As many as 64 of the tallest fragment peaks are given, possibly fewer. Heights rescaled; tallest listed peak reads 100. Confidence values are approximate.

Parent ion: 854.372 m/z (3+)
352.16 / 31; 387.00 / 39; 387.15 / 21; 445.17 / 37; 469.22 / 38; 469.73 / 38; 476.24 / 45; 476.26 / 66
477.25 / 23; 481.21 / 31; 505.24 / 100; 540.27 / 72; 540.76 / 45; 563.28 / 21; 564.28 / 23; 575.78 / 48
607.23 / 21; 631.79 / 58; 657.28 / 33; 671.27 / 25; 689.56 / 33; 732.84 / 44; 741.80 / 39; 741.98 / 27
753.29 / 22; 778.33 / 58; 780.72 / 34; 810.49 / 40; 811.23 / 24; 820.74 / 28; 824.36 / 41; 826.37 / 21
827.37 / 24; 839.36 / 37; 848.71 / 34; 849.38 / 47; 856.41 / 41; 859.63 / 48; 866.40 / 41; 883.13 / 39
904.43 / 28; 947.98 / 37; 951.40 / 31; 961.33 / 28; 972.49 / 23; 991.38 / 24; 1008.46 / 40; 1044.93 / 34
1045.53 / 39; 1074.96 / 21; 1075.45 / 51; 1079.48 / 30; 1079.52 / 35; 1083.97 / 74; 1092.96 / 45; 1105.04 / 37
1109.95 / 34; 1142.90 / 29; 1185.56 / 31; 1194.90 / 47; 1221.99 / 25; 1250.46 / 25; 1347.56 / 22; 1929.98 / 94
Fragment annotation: 476.24 y(4); 563.28 y(5); 839.36 y(7); 741.80 y(13)^2; 352.16 b(3); 481.21 b(4); 824.36 b(8); 469.22 b(9)^2; 1008.46 b(10); 1079.52 b(11); 540.27 b(11)^2; 575.78 b(12)^2; 732.84 b(15)^2; 1092.96 b(21)^2; 1347.56 y(12)-CH4SO; 631.79 b(13)-NH3^2; 1083.97 b(21)-H2O^2; 848.71 prec-NH3^3
Candidate sequences:
- DHVESQGAIAAAENAEEEM(+15.99)SVSDR [0.99]
Share of listed intensity explained: 31%; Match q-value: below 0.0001; Neutral mass: 2560.094 Da; Order not shown by the fragments: D1-V3, S5-A8, E13-A15, E18-M19, S22-R24

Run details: Taxon: Caulobacter vibrioides NA1000. Conditions of this sample: strain: NA1000; material: whole cells. Proteolysis: trypsin. Tandem mass spectra were obtained on timsTOF Pro.